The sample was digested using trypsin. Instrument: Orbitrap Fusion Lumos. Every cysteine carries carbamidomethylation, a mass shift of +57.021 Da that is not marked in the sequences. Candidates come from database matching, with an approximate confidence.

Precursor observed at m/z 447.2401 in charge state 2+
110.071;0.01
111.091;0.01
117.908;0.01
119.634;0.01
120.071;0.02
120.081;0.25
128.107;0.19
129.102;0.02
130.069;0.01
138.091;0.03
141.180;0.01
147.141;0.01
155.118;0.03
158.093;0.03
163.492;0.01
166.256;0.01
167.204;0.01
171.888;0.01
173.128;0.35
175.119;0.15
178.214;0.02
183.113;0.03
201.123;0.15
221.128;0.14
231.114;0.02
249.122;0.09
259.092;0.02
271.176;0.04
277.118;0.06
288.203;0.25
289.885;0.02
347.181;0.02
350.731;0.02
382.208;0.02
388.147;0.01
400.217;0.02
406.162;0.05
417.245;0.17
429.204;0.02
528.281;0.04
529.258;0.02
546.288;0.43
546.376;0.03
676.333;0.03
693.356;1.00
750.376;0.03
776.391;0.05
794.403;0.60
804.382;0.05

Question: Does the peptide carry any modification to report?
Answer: Modifications to report: none.

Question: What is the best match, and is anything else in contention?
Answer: VTFEELR
Match probability: 99%

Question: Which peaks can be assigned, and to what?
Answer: F immonium = 120.081, y1-NH3 = 158.093, a2 = 173.128, y1 = 175.119, b2-H2O = 183.113, b2 = 201.123, internal-TF-CO = 221.128, internal-TF-H2O = 231.114, internal-TF = 249.122, internal-EE = 259.092, y2-NH3 = 271.176, internal-FE = 277.118, y2 = 288.203, y5 2+ = 347.181, internal-FEE-H2O = 388.147, y3-NH3 = 400.217, internal-FEE = 406.162, y3 = 417.245, y4-H2O = 528.281, y4-NH3 = 529.258, y4 = 546.288, y5-NH3 = 676.333, y5 = 693.356, y6-H2O = 776.391, y6 = 794.403

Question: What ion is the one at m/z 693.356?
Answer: Peak at m/z 693.356, assigned y5: the last 5 residues (FEELR), charge 1+.

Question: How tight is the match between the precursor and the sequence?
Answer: Error +0.2 ppm vs. calculated m/z 447.2400.

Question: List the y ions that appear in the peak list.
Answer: y1, y2, y3, y4, y5 and y6.